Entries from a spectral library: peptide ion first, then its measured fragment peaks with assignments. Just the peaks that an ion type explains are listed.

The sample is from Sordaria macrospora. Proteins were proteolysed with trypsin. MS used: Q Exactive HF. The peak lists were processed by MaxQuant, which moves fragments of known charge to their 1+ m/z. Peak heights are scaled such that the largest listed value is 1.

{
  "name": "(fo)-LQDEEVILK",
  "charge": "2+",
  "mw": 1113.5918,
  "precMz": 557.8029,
  "mz_values": [84.05, 84.08, 86.10, 101.07, 102.06, 114.09, 129.10, 130.09, 142.09, 147.11, 229.12, 242.15, 245.08, 252.14, 260.20, 270.14, 373.28, 374.12, 472.35, 473.19, 514.22, 601.39, 845.46],
  "intensity_values": [0.667, 0.485, 1.000, 0.356, 0.060, 0.646, 0.306, 0.419, 0.511, 0.828, 0.068, 0.122, 0.097, 0.095, 0.484, 0.228, 0.097, 0.242, 0.076, 0.129, 0.081, 0.066, 0.198],
  "ion": ["E-H2O immonium", "K-NH3 immonium", "L/I immonium", "Q immonium", "E immonium", "a1", "y1-H2O", "y1-NH3", "b1", "y1", "internal-EV", "a2", "internal-DE", "b2-H2O", "y2", "b2", "y3", "internal-DEE", "y4", "internal-DEEV", "b4", "y5", "y7"]
}
Probability: 90%